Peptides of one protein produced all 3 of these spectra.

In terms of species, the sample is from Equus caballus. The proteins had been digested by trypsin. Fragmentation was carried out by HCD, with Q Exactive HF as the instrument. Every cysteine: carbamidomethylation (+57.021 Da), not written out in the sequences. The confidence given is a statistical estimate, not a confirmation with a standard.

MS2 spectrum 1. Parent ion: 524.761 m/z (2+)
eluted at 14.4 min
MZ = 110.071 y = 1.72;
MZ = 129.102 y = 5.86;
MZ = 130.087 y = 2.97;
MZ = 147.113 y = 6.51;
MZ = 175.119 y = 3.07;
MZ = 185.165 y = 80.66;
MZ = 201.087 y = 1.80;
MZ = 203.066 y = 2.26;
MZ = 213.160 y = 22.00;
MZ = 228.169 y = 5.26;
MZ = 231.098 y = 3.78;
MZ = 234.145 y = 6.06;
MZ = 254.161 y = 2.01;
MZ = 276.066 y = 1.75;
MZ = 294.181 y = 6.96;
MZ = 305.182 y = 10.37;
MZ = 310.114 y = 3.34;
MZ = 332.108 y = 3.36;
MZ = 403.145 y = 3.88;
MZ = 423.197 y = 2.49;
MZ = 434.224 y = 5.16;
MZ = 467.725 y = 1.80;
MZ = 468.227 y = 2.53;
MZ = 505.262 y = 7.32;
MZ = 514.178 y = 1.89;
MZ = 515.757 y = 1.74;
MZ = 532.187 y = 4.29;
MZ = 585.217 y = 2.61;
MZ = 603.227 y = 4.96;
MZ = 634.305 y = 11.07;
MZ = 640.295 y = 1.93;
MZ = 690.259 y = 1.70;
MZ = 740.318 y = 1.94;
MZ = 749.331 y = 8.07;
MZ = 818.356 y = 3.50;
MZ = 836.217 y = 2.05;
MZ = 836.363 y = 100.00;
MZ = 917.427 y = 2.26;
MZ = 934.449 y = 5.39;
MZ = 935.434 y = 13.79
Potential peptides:
  LVSDEAEASK | 99%
Assigned peaks: 147.11 = y1, 234.15 = y2, 305.18 = y3, 434.22 = y4, 505.26 = y5, 634.31 = y6, 749.33 = y7, 836.36 = y8, 935.43 = y9, 213.16 = b2, 129.10 = y1-18, 130.09 = y1-17, 818.36 = y8-18, 917.43 = y9-18, 185.17 = a2, 515.76 = parent-18^2, 201.09 = int(EA), 203.07 = int(SD), 332.11 = int(SDE), 403.15 = int(SDEA)

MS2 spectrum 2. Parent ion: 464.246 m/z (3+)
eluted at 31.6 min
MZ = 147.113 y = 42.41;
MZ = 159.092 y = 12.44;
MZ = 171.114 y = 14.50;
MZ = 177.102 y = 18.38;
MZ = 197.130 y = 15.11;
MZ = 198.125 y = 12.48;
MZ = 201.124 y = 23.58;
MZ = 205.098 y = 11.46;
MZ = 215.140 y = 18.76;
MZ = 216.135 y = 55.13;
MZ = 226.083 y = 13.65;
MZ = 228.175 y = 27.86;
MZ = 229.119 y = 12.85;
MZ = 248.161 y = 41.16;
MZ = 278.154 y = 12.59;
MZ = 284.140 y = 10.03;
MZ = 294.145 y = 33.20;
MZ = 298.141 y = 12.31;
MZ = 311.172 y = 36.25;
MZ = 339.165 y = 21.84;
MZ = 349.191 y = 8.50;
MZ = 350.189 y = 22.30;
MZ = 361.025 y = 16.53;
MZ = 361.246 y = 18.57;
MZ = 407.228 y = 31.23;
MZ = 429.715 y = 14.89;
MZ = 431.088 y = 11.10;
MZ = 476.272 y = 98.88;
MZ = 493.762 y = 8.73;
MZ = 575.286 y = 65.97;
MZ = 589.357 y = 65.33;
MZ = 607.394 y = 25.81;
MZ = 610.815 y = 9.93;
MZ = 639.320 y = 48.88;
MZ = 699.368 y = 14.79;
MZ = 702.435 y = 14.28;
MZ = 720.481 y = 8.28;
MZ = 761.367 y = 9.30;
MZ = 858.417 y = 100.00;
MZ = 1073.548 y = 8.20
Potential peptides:
  LGFSKPWPEAMK | 99%
Assigned peaks: 147.11 = y1, 278.15 = y2, 349.19 = y3, 575.29 = y5, 761.37 = y6, 858.42 = y7, 429.72 = y7^2, 493.76 = y8^2, 1073.55 = y9, 610.82 = y10^2, 639.32 = y11^2, 171.11 = b2, 298.14 = int(PEA), 159.09 = W immonium

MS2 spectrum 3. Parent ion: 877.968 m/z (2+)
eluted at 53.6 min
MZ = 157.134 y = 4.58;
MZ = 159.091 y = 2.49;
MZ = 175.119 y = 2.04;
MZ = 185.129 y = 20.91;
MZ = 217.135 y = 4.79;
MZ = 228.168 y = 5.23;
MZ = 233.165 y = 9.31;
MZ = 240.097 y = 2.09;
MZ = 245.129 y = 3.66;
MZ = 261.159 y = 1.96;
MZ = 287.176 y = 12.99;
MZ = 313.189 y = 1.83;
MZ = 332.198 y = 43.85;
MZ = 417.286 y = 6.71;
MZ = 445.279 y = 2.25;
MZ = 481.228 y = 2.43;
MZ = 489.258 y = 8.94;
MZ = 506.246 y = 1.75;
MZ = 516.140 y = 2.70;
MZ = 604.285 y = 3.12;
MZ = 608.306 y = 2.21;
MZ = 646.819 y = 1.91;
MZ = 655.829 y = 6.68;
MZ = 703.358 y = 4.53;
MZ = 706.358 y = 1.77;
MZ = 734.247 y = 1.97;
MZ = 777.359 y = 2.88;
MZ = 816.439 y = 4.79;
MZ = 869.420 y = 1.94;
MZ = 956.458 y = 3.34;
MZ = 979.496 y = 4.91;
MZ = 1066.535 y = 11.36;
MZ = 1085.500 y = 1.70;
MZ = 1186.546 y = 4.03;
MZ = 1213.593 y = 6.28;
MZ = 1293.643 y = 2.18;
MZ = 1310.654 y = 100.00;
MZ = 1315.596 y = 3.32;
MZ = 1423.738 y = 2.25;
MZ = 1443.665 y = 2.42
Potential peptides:
  IAFIPFSYLVDQWR | 99%
Assigned peaks: 175.12 = y1, 489.26 = y3, 604.29 = y4, 703.36 = y5, 816.44 = y6, 979.50 = y7, 1066.54 = y8, 1213.59 = y9, 1310.65 = y10, 655.83 = y10^2, 1423.74 = y11, 185.13 = b2, 332.20 = b3, 445.28 = b4, 1293.64 = y10-17, 646.82 = y10-18^2, 157.13 = a2, 417.29 = a4, 217.14 = int(PF-28), 233.17 = int(FI-28), 245.13 = int(PF), 261.16 = int(FI), 608.31 = int(PFSYL), 159.09 = W immonium

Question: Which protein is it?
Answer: Angiotensin-converting enzyme (ACE, F6ZSR4).

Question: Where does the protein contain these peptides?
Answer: LVSDEAEASK (662-671), IAFIPFSYLVDQWR (1080-1093), LGFSKPWPEAMK (1193-1204).

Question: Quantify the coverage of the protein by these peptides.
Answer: 3% (36 of 1326 residues).